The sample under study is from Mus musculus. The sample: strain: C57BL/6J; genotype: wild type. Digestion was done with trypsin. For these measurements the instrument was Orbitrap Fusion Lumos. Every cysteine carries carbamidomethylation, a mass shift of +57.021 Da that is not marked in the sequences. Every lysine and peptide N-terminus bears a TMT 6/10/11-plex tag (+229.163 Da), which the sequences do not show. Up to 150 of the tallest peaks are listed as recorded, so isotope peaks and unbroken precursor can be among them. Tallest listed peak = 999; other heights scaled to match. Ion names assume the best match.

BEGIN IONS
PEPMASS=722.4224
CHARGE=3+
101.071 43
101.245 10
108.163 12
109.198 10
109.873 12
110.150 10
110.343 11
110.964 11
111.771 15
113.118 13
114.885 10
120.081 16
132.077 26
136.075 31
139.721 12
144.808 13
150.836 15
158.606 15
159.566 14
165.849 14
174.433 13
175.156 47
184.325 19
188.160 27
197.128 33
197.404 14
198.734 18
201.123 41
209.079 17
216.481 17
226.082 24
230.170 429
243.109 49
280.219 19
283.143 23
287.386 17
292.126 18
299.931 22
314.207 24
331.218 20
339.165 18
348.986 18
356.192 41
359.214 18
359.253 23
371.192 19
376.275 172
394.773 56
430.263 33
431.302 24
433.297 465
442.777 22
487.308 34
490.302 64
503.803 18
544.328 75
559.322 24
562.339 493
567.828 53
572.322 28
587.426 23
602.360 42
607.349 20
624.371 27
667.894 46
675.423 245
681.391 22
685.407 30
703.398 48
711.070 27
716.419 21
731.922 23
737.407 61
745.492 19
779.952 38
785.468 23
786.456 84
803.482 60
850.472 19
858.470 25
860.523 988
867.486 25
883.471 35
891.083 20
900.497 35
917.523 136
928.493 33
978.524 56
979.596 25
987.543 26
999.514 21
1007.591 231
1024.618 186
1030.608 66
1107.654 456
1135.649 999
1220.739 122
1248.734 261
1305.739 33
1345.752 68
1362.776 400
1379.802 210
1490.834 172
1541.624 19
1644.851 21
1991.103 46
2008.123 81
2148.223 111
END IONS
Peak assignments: 101.071 = Imm-Q | 120.081 = Imm-F | 230.170 = intact tag | 243.109 = int(NQ) | 356.192 = int(QLN) | 371.192 = int(QLE) | 376.275 = y1 | 433.297 = y2 | 544.328 = y3-H2O | 559.322 = b6-H2O^2 | 562.339 = y3 | 587.426 = b1 | 675.423 = y4 | 716.419 = precursor-H2O^3 | 737.407 = b9-NH3^2 | 745.492 = b3 | 785.468 = y5-H2O | 786.456 = y5-NH3 | 803.482 = y5 | 858.470 = b11-NH3^2 | 860.523 = b4 | 900.497 = y6-NH3 | 917.523 = y6 | 979.596 = a5 | 1007.591 = b5 | 1030.608 = y7 | 1107.654 = a6 | 1135.649 = b6 | 1220.739 = a7 | 1248.734 = b7 | 1305.739 = y9 | 1345.752 = b8-NH3 | 1362.776 = b8 | 1490.834 = b9
Top hit: KGTDFQLNQLEGK (99%)
Molecular formula: C88[13C]12H164N21[15N]3O28
Theoretical neutral mass: 2164.2461 Da
Share of listed intensity explained: 73%
Bonds covered: 11 of 12
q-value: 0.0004